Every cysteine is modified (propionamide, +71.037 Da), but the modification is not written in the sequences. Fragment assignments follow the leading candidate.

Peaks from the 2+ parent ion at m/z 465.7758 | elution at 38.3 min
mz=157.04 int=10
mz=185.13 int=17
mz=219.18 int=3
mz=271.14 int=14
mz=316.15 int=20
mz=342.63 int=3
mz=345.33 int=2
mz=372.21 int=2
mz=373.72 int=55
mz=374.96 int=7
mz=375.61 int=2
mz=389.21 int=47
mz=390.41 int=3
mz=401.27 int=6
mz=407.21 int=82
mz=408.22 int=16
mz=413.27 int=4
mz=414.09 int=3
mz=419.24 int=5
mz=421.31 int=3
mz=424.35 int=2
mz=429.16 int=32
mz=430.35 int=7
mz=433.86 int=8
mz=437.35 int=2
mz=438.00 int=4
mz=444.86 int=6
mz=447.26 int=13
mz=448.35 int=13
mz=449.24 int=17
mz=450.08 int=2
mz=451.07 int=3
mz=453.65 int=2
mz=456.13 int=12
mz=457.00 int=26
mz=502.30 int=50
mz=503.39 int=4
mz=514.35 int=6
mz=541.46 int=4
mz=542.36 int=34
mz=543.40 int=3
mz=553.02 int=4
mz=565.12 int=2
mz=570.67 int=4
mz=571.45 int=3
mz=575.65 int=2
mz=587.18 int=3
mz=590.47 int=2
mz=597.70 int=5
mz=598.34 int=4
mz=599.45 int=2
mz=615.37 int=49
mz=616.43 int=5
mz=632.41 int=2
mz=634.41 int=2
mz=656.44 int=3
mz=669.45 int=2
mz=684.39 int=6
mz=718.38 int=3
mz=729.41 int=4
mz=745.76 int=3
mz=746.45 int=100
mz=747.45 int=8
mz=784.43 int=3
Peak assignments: 389.21 y3; 502.30 y4; 615.37 y5; 746.45 y6; 373.72 y6^2+; 185.13 b2; 316.15 b3; 429.16 b4; 542.36 b5; 656.44 b6; 784.43 b7; 372.21 y3-NH3; 598.34 y5-NH3; 729.41 y6-NH3; 157.04 a2; 401.27 a4; 514.35 a5; 457.00 p-H2O^2+; 390.41 y3 M+1; 503.39 y4 M+1; 543.40 b5 M+1; 616.43 y5 M+1; 747.45 y6 M+1
Assignment: ALMLLNQK
Conf.: confident, 99%
Chemical formula: C41H75N11O11S | Calculated monoisotopic mass: 929.5368 Da | Bond coverage: 6 of 7 | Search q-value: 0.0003 | Neutral mass: 929.537 Da

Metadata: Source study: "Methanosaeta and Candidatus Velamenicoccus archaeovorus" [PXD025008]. Experimental condition: run type: fraction series; organism: Methanosaeta and Candidatus Velamenicoccus archaeovorus (enrichment culture); material: cells; medium: methanogenic medium with limonene as carbon source; fraction: gel slice 02. The proteins underwent trypsin digestion. Which instrument and fragmentation? LTQ Orbitrap Velos and CID. Low-resolution MS/MS; allow 0.5 m/z on fragment masses.